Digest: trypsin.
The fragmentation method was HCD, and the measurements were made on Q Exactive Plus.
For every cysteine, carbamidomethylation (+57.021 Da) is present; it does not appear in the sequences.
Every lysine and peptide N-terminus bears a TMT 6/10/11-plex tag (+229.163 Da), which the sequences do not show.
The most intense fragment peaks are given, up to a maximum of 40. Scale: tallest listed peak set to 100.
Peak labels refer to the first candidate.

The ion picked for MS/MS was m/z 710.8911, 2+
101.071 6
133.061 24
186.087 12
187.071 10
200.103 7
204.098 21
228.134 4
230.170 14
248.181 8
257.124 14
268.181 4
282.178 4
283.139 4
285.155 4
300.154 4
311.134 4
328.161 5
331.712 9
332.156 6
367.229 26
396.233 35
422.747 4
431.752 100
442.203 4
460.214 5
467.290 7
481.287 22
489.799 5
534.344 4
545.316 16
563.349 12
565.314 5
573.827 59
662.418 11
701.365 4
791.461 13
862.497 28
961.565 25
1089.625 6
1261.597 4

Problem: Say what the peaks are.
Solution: 101.071 imm. Q, 133.061 y1, 186.087 y2-H2O, 187.071 y2-NH3, 200.103 internal GAA, 204.098 y2, 228.134 internal VQ, 230.170 cleaved tag, 257.124 y3-H2O, 285.155 internal VQG, 300.154 internal VEA, 328.161 internal QGAA, 332.156 y4, 367.229 b1, 422.747 b6-H2O^2, 431.752 b6^2, 460.214 y5, 481.287 b7^2, 545.316 b8^2, 563.349 b3, 565.314 b9-NH3^2, 573.827 b9^2, 662.418 b4, 791.461 b5, 862.497 b6, 961.565 b7, 1089.625 b8

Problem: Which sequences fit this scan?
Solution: HPVVEAVQGAAN
Confidence in the match: high